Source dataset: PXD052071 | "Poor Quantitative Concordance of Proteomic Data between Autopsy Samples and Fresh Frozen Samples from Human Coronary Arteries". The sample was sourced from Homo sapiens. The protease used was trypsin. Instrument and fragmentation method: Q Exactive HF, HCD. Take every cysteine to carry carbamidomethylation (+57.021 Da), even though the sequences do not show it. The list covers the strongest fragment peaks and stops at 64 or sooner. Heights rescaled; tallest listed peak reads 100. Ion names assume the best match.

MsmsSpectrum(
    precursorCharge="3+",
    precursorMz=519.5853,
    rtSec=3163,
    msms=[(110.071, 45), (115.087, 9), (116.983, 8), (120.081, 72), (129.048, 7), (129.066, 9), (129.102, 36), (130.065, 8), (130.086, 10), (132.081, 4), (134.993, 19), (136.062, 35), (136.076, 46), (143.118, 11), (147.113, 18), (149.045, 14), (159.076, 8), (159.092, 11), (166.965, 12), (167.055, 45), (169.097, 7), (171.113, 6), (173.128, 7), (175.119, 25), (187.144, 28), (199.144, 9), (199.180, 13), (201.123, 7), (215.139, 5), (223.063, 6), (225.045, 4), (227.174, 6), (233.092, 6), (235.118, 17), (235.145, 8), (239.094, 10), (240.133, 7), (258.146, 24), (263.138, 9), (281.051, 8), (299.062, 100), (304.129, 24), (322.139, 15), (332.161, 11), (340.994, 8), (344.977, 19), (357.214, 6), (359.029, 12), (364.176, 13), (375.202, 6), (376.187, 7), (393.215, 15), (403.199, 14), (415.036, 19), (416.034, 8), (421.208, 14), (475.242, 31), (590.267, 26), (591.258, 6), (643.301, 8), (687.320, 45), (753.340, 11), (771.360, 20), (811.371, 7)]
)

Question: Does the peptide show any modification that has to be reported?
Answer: Modifications to report: none.

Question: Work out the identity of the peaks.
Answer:
120.081	immonium F
110.071	immonium H
687.320	y5
475.242	y3
590.267	y4
175.119	y1
771.360	b7
235.118	b2
364.176	b3-H2O
753.340	b7-H2O
159.092	immonium W
643.301	b6

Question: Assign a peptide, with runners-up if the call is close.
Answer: HPFGFGQVPDNWR
Probability correct: 99%

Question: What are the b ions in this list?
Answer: b2, b6 and b7.